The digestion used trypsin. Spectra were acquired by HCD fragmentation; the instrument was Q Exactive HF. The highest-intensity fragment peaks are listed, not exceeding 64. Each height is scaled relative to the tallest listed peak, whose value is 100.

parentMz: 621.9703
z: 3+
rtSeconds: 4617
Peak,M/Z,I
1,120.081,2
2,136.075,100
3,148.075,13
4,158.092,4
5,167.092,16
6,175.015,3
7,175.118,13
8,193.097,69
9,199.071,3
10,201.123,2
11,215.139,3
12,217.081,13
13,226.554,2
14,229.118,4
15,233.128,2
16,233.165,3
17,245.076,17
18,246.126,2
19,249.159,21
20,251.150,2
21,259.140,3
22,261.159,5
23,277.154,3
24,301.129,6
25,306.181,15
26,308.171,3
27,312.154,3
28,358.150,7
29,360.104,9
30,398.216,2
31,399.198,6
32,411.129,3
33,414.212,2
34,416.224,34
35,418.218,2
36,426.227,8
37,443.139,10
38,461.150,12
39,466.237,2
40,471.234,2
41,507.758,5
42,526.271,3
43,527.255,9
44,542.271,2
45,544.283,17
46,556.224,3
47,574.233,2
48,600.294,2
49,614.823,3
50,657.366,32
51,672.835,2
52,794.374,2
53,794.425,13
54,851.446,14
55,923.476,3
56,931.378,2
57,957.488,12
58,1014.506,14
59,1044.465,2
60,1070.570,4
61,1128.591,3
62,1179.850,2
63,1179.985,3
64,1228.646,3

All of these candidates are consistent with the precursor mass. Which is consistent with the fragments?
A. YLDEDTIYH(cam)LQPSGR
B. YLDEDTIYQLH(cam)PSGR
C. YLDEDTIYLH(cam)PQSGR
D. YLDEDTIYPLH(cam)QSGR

A.

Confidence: 90%
Assignments:
  136.075 Imm-Y
  158.092 y1-NH3
  175.118 y1
  199.071 DT-H2O internal
  201.123 LD-CO internal
  215.139 TI internal
  217.081 DT internal
  229.118 LD internal
  245.076 DE internal
  249.159 a2
  259.140 b2-H2O
  277.154 b2
  308.171 H(cam)L internal
  358.150 YH(cam) internal
  360.104 DED internal
  398.216 y4-H2O
  399.198 y4-NH3
  416.224 y4
  426.227 y7²⁺
  461.150 DEDT internal
  471.234 IYH(cam) internal
  507.758 y8²⁺
  526.271 y5-H2O
  527.255 y5-NH3
  544.283 y5
  614.823 y10²⁺
  657.366 y6
  794.374 y13²⁺
  851.446 y7
  1014.506 y8
  1228.646 y10